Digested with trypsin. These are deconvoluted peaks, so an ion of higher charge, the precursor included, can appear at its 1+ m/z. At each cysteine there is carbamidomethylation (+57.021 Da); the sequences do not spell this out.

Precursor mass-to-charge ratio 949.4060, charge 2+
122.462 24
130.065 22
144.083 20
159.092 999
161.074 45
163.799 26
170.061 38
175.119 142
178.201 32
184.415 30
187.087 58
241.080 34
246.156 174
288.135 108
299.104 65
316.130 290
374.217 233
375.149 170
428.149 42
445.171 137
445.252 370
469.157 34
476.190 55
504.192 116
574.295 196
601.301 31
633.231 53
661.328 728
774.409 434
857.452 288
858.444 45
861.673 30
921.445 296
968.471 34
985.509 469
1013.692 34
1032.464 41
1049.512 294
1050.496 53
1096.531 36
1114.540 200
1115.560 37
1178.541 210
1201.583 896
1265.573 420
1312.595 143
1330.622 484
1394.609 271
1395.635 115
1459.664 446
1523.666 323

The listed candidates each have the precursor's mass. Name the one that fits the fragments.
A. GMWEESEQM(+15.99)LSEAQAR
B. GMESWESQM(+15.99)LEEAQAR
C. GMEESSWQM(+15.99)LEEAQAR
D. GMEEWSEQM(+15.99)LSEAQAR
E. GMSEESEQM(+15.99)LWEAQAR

Candidate A, GMWEESEQM(+15.99)LSEAQAR. Compare the matched b and y ions: 16 for A, 6 for B, 5 for C, 12 for D and 5 for E.

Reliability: 0.99
Fragment ions: 159.092 immonium W | 161.074 a2 | 175.119 y1 | 246.156 y2 | 288.135 WE-28 internal | 316.130 WE internal | 374.217 y3 | 375.149 b3 | 445.171 WEE internal | 445.252 y4 | 504.192 b4 | 574.295 y5 | 633.231 b5 | 661.328 y6 | 774.409 y7 | 857.452 y8-64 | 921.445 y8 | 985.509 y9-64 | 1049.512 y9 | 1178.541 y10 | 1201.583 y11-64 | 1265.573 y11 | 1330.622 y12-64 | 1394.609 y12 | 1459.664 y13-64 | 1523.666 y13